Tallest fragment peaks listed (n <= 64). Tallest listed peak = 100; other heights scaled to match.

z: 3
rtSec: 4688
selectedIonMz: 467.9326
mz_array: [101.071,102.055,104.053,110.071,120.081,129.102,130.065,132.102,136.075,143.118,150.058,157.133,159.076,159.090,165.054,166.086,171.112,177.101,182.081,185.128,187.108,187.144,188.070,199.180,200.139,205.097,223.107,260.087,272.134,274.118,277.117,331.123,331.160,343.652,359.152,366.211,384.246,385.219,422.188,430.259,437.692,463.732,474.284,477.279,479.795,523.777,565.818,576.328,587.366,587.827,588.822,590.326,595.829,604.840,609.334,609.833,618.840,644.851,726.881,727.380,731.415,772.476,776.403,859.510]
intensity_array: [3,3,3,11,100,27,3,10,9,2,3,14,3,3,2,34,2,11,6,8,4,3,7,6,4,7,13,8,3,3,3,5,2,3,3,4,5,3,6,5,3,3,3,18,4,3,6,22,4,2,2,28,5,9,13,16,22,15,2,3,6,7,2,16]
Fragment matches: 205.097 = y1 +W, 474.284 = y3 +RI, 587.366 = y4 +L, 772.476 = y6 +GK, 859.510 = y7 +S, 430.259 = y7++, 479.795 = y8++ +V, 565.818 = y10++ +GD, 609.334 = y11++ +S, 644.851 = y12++ +A, 185.128 = b2 +IA, 157.133 = a2, 159.090 = W immonium, 609.833 = y11++ isotope
Shortlist: {"IASGDVSGKLRIW": "99%"}
Monoisotopic mass: 1400.7776 Da
Error: -1.2 ppm
Backbone bonds with an ion: 9 of 12
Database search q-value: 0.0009
Source protein: WD repeat-containing protein 1 (WDR1, O75083)
Residues: 73-85
Organism: Homo sapiens
Neutral mass: 1400.776 Da
Stretches of unproven order: G4-D5, G8-K9, R11-I12

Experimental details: The sample was obtained from Homo sapiens. Sample details: material: prefrontal cortex, sarkosyl-insoluble filament extract; clinical group: FTLD-TDP type C; extract: sarkosyl-insoluble, chymotrypsin digest; fraction: 2. The proteins had been digested by chymotrypsin. The measurements used Q Exactive Plus as the mass spectrometer and HCD for fragmentation.